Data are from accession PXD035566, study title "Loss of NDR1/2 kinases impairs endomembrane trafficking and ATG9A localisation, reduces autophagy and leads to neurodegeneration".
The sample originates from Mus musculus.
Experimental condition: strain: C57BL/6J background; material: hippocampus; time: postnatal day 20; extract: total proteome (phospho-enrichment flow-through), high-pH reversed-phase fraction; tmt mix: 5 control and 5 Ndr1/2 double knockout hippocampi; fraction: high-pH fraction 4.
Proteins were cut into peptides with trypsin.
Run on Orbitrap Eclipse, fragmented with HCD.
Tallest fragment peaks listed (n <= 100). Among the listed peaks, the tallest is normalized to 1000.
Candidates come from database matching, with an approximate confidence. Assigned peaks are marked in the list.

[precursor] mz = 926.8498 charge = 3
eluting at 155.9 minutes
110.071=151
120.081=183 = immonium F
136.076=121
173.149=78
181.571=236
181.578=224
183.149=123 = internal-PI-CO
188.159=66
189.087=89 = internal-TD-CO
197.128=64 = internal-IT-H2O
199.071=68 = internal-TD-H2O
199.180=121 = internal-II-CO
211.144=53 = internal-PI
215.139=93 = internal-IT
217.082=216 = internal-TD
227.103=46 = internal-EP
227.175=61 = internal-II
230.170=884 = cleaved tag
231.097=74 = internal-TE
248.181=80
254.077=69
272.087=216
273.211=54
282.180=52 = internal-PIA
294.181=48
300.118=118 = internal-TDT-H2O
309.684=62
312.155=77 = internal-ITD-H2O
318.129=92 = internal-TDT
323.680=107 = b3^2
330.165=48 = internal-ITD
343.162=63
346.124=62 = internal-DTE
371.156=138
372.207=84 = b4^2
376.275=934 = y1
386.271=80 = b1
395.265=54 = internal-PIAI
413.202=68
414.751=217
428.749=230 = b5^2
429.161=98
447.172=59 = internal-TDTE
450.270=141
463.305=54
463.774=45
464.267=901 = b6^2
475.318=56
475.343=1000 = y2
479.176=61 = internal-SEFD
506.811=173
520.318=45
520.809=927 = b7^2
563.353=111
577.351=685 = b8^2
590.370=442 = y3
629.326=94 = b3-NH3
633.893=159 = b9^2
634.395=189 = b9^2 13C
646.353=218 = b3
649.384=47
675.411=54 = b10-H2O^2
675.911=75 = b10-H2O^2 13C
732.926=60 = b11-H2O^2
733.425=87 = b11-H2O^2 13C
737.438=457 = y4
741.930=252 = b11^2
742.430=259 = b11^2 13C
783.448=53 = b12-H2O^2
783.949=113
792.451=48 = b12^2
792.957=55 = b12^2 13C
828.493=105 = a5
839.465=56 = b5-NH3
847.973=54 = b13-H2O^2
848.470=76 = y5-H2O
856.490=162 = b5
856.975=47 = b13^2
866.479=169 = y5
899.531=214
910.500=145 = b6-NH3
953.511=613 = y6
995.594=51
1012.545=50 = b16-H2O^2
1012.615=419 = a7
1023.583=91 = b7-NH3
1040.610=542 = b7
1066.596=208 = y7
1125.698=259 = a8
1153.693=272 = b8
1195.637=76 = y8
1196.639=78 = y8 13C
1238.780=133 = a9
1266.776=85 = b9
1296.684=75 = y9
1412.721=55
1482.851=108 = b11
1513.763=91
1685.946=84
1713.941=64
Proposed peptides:
  (+229.16)-RMEPIAIIITDTEISEFDVK(+229.16), very high
Theoretical neutral mass: 2777.5291 Da; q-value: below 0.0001; Organism: Mus musculus; Precursor neutral mass: 2777.528 Da